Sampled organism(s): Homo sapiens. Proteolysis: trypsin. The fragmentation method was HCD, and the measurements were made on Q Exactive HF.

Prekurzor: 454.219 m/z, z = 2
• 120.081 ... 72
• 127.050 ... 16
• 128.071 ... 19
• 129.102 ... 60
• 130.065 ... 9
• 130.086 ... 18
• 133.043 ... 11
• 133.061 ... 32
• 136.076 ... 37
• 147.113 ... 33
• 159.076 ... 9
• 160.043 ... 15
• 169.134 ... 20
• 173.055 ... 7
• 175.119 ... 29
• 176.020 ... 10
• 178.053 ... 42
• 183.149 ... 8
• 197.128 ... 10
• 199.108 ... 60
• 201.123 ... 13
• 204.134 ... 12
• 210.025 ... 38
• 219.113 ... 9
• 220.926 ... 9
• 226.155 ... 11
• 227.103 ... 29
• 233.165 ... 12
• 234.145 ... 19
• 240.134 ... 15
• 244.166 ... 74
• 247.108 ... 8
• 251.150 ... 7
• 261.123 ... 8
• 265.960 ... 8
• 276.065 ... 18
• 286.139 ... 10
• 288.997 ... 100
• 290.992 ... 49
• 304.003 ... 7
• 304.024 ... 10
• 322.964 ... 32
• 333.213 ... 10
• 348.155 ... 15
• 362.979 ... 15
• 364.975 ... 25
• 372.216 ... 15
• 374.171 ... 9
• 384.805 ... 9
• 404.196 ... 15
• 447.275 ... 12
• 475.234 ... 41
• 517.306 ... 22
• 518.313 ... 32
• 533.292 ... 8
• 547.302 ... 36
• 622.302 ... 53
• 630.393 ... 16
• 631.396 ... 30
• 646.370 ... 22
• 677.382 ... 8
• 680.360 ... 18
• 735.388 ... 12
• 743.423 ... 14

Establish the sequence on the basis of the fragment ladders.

The precursor m/z of 454.219 at charge 2+ translates to a neutral mass of 906.423 Da.

y ions: C-terminus first, starting mass water plus a proton (19.018):
y1 147.113: +128.095 = K
y2 244.166: +97.053 = P
y3 404.196: +160.030 = C(+57.02)
y4 475.234: +71.038 = A
y5 622.302: +147.068 = F
y6 735.388: +113.086 = L/I
Remainder from the last y ion to MH+: 172.04 = possibly D + G

With a proton (1.007) as the starting point, the b ladder from the N-terminus reads:
b2 173.055: +172.048 = possibly D + G
b3 286.139: +113.084 = L/I

These singly charged ions give only part of the sequence: {172.048}LFAC[Carbamidomethyl]PK. Each L may be isoleucine.

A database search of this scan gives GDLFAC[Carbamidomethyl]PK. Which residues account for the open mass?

172.048: GD, 172.048 by calculation
Calculated mass 906.427 Da; observed 906.423 Da.

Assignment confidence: 90%
Matched peaks: 120.081 (imm(F)), 129.102 (y1-H2O+), 130.086 (y1-NH3+), 133.043 (imm(C(cam))), 147.113 (y1+), 173.055 (b2+), 226.155 (y2-H2O+), 244.166 (y2+), 286.139 (b3+), 404.196 (y3+), 475.234 (y4+), 622.302 (y5+), 735.388 (y6+)